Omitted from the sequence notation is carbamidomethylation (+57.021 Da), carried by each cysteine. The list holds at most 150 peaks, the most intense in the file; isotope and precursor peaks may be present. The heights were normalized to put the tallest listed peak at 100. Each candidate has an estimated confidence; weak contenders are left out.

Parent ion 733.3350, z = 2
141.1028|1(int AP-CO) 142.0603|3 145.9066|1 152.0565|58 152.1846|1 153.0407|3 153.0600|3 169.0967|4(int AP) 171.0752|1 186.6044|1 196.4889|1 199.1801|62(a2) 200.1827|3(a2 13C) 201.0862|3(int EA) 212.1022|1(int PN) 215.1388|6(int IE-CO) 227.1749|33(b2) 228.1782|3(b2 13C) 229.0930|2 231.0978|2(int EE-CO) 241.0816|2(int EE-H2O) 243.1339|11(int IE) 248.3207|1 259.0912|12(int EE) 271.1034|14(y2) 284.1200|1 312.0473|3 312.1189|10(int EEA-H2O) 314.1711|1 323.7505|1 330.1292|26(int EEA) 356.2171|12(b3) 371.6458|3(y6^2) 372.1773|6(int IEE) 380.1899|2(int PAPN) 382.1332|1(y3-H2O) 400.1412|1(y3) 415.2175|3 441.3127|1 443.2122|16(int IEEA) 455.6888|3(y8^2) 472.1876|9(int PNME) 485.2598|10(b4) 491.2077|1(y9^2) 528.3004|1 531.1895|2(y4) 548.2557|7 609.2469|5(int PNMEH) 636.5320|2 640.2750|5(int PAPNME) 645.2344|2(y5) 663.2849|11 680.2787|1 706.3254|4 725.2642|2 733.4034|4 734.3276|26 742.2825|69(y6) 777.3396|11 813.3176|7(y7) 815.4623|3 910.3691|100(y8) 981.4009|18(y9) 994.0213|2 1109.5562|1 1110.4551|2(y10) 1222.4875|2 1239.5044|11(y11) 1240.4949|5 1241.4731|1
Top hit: IIEEAPAPNMEHD
Probability: 0.99
Lower-ranked matches: -
Elemental formula: C62H96N16O23S
Precursor error: -0.0 ppm
Intensity explained: 74%
Cleavages seen: 10 of 12
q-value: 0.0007
From protein: Methylcrotonoyl-CoA carboxylase subunit alpha, mitochondrial (mccc-1, O45430)
Protein's organism: Caenorhabditis elegans
Precursor neutral mass: 1464.655 Da
Termini: one end was not made by the enzyme
Residues the ladder does not order: H12-D13

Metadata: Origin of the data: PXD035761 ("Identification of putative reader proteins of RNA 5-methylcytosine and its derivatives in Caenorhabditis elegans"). The specimen is from Caenorhabditis elegans. Conditions of this sample: material: whole worm lysate, RNA bait pulldown; time: gravid adult; medium: NGM plates with E. coli HB101. Protein digestion was performed with trypsin. Which instrument? Q Exactive. Multiply charged fragments may be listed at their singly charged m/z, since the data were charge-deconvoluted.